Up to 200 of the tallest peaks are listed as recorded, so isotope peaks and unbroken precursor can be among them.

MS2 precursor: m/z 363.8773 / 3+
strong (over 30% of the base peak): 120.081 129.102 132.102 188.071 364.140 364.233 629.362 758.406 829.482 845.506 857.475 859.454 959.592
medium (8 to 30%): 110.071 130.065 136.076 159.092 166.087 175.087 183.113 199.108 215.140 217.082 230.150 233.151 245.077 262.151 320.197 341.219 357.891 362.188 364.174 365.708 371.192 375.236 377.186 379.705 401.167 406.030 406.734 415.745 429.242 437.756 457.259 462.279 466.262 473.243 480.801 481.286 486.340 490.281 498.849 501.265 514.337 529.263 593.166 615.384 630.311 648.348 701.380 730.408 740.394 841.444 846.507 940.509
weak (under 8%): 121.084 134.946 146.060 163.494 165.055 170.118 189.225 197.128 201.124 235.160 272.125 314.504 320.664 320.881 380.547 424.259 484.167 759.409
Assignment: KTKGVDEVTI
P(correct): 0.99
PTMs: none; Theoretical neutral mass: 1088.6077 Da; Bonds covered: 6 of 9; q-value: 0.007; Measured neutral mass: 1088.610 Da
Peak assignments: 132.10: y1; 233.15: y2; 230.15: b2; 514.34: b5; 629.36: b6; 758.41: b7; 379.71: b7^2; 857.48: b8; 429.24: b8^2; 215.14: y2-18; 341.22: b3-17; 740.39: b7-18; 371.19: b7-17^2; 940.51: b9-18; 486.34: a5; 730.41: a7; 829.48: a8; 272.13: internal-GVD; 401.17: internal-GVDE; 759.41: b7 13C

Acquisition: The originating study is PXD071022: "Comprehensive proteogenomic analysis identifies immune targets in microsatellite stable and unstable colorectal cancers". organism=Homo sapiens. Keep in mind that nobody digested this sample with a protease before measuring it. The data come from Orbitrap Ascend.